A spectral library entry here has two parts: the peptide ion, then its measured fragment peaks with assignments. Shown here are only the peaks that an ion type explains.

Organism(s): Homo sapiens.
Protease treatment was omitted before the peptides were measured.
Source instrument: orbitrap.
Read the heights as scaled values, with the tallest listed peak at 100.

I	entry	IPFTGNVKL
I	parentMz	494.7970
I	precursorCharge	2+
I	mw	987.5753
70.066 | 50 (imm P)
72.082 | 40 (imm V)
74.061 | 5 (imm T)
84.082 | 12 (imm K-NH3)
86.097 | 100 (imm L/I)
87.056 | 3 (imm N)
120.081 | 13 (imm F)
132.102 | 22 (y1)
183.150 | 9 (a2)
211.145 | 6 (b2)
217.134 | 12 (internal PF-CO)
245.129 | 9 (internal PF)
260.198 | 13 (y2)
530.333 | 5 (y5)
616.309 | 13 (internal PFTGNV)
631.381 | 24 (y6)
778.443 | 28 (y7)
857.492 | 16 (b8)
875.505 | 89 (y8)
END
Confidence: 0.99

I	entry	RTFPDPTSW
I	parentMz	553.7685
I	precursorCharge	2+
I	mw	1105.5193
120.081 | 10 (imm F)
159.092 | 17 (imm W)
205.097 | 41 (y1)
274.118 | 4 (y2-H2O)
292.130 | 40 (y2)
405.225 | 9 (b3)
442.716 | 2 (b8-H2O++)
490.226 | 4 (y4)
600.277 | 3 (b5-NH3)
617.306 | 100 (b5)
714.357 | 3 (b6)
797.390 | 15 (b7-H2O)
815.408 | 24 (b7)
874.437 | 6 (a8)
884.424 | 9 (b8-H2O)
902.433 | 16 (b8)
END
Confidence: 0.99

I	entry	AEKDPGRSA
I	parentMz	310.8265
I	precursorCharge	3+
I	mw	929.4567
70.066 | 10 (imm P)
84.082 | 14 (imm K-NH3)
155.082 | 3 (internal PG)
173.093 | 8 (a2)
355.161 | 12 (internal EKD-H2O)
373.172 | 6 (internal EKD)
390.211 | 22 (y4)
487.263 | 100 (y5)
602.290 | 12 (y6)
730.386 | 7 (y7)
841.416 | 19 (b8)
859.420 | 2 (y8)
END
Confidence: 0.99